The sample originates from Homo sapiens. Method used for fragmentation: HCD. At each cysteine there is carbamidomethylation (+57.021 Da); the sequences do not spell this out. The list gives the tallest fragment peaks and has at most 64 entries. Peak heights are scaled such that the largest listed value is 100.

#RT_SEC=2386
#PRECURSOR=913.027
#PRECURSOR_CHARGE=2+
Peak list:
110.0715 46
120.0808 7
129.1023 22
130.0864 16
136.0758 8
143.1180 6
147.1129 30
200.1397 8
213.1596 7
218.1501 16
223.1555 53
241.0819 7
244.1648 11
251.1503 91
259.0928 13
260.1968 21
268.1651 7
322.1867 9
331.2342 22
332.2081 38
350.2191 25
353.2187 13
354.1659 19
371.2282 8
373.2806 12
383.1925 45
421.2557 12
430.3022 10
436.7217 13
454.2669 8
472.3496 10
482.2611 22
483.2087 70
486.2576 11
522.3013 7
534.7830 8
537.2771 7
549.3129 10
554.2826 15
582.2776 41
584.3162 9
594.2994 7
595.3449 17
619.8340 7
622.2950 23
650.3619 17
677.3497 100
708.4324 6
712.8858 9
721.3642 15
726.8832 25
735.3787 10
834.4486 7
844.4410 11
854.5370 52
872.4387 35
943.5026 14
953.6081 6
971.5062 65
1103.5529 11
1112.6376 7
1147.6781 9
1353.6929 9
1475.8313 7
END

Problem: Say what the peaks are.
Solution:
y1 +K: 147.1129
y2 +I: 260.1968
y3 +L: 373.2806
y4 +V: 472.3496
y8: 854.5370
y9 +V: 953.6081
y11 +GH: 1147.6781
y14 +AQE: 1475.8313
b2 +HL: 251.1503
b3 +V: 350.2191
b4 +A: 421.2557
b5 +Q: 549.3129
b7 +EG: 735.3787
b8 +H: 872.4387
b8^2+: 436.7217
b9 +V: 971.5062
b9^2+: 486.2576
b10^2+ +P: 534.7830
b11^2+ +V: 584.3162
b12^2+ +A: 619.8340
b13 +D: 1353.6929
b13^2+: 677.3497
b14^2+ +V: 726.8832
y1-18: 129.1023
y1-17: 130.0864
b3-18: 332.2081
a2: 223.1555
a8: 844.4410
LV internal: 213.1596
PVA internal: 268.1651
PVAD internal: 383.1925
PVADV internal: 482.2611
PVADVL internal: 595.3449
immonium H: 110.0715

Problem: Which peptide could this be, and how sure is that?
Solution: HLVAQEGHVPVADVLIK [near certain]

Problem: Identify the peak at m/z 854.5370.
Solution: Peak m/z 854.5370 -> y8: the last 8 residues (PVADVLIK), charge 1+.